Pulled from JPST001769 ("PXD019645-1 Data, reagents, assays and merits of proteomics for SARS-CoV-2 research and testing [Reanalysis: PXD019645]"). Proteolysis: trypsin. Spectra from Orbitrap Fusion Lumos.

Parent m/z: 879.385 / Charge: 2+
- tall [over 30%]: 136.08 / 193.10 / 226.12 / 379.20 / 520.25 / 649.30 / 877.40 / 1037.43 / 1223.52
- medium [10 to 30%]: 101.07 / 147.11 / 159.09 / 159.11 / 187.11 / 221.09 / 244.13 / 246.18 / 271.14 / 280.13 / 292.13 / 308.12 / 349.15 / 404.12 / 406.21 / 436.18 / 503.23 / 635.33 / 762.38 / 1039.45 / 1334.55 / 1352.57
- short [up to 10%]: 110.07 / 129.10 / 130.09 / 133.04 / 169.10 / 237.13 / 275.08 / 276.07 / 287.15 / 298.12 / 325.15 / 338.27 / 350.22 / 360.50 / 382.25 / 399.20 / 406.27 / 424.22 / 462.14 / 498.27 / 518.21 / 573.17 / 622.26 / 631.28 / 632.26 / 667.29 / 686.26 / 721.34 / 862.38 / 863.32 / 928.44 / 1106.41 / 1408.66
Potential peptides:
1. VSGYQWC[Carbamidomethyl]DIENC[Carbamidomethyl]VK - 99%
PTMs: carbamidomethylation on C7 and carbamidomethylation on C12
Explained intensity: 73%
Bond coverage: 11 of 13
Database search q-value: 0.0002
Precursor neutral mass: 1756.755 Da
Stretches of unproven order: V1-S2, Y4-Q5
Interpreted peaks:
y1	147.11
y2	246.18
y3	406.21
y4	520.25
y5	649.30
y6	762.38
y7	877.40
y8	1037.43
y9	1223.52
b2	187.11
b3	244.13
y1-H2O	129.10
y1-NH3	130.09
y4-NH3	503.23
y10-H2O²⁺	667.29
b2-H2O	169.10
b3-H2O	226.12
b11-H2O	1334.55
a2	159.11
internal GY-CO	193.10
internal GY	221.09
internal NC[Carbamidomethyl]	275.08
internal C[Carbamidomethyl]D	276.07
internal YQ	292.13
internal SGY	308.12
internal GYQ	349.15
internal ENC[Carbamidomethyl]	404.12
internal SGYQ	436.18
internal WC[Carbamidomethyl]D	462.14
imm. Q	101.07
imm. C(cam)	133.04
imm. Y	136.08
imm. W	159.09